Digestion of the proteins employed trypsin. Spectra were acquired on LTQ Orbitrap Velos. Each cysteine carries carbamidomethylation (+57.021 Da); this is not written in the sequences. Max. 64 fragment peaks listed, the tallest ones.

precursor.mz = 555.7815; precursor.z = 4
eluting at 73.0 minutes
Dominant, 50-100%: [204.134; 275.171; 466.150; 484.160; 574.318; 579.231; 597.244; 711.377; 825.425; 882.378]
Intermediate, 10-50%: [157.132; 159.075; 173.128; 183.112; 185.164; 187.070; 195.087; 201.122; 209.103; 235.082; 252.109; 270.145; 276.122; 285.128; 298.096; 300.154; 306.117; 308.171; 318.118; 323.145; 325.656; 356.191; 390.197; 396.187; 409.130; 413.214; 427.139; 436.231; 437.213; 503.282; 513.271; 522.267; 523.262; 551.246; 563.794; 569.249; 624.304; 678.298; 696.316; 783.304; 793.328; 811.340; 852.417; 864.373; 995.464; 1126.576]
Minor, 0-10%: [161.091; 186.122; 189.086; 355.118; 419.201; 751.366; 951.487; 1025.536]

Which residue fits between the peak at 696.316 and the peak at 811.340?
The distance between the peaks is 115.024, which fits the residue mass of aspartate (D), 115.027.

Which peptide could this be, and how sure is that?
#1 ECHGLVDALVTSINHALDAGK, 99%

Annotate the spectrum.
275.17 is y3, 466.15 is b4-H2O, 882.38 is b8, 597.24 is b5, 579.23 is b5-H2O, 484.16 is b4, 204.13 is y2, 574.32 is y6, 825.43 is y8, 711.38 is y7, 811.34 is b7, 563.79 is y11^2+, 173.13 is int VT-CO, 503.28 is y5, 513.27 is y10^2+, 390.20 is y4, 793.33 is b7-H2O, 300.15 is int DAL, 323.15 is int NHA, 252.11 is int NH, 409.13 is b3-H2O, 437.21 is int HALD, 195.09 is int HG, 569.25 is a5, 696.32 is b6, 427.14 is b3, 187.07 is int DA, 995.46 is b9, 159.08 is int DA-CO, 201.12 is int VT, 864.37 is b8-H2O, 209.10 is int HA, 183.11 is int VT-H2O, 436.23 is int INHA, 413.21 is y8^2+, 1126.58 is y11, 356.19 is y7^2+, 678.30 is b6-H2O, 298.10 is int CH, 308.17 is int HGL, 355.12 is int CHG, 161.09 is int TS-CO, 1025.54 is y10, 186.12 is y2-H2O, 189.09 is int TS

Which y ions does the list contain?
y2, y3, y4, y5, y6, y7, y8, y10 and y11.